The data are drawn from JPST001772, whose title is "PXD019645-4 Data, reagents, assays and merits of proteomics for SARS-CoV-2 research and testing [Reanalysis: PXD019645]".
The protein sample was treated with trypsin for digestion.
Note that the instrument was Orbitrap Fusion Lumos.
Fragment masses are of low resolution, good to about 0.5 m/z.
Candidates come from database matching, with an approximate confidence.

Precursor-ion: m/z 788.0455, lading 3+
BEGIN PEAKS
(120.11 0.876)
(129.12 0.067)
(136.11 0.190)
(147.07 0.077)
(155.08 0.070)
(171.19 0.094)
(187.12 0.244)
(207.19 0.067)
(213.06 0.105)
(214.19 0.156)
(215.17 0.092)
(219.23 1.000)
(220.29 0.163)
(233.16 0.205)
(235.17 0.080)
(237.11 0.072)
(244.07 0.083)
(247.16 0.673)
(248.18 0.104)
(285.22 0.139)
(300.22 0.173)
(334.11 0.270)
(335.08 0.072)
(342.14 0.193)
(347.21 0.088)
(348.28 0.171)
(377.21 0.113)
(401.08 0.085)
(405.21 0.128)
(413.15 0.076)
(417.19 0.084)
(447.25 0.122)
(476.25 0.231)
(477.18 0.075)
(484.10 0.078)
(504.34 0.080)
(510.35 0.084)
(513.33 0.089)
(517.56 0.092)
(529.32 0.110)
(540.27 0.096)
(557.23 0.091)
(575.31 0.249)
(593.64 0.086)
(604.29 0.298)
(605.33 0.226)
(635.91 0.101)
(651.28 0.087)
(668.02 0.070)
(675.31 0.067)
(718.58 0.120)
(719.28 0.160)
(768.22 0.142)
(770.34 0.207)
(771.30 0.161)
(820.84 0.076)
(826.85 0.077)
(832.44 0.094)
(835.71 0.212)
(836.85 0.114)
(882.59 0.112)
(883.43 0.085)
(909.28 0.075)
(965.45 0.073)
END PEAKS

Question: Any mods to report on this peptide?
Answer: Yes (oxidation on M13).

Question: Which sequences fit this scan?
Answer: VFIGEFAYTYAAM[+15.9949]YDKGPFR
Estimated confidence: 99%

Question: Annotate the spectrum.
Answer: 120.11 [imm F], 136.11 [imm Y], 219.23 [a2], 247.16 [b2], 342.14 [b3-H2O], 417.19 [b4], 476.25 [y4], 477.18 [y4 M+1], 604.29 [y5], 668.02 [y11++], 675.31 [b6-H2O], 718.58 [y12++], 719.28 [y6], 835.71 [y14++], 882.59 [y7]

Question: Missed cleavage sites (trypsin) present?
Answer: 1 altogether: after K16.

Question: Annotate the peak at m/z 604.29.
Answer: m/z 604.29 is due to y5, that is, the last 5 residues (KGPFR), charge 1+.

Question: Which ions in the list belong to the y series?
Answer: y4, y5, y6, y7, y11, y12 and y14.

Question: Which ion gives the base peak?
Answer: Peak m/z 219.23 -> a2: the first 2 residues (VF), charge 1+, minus CO.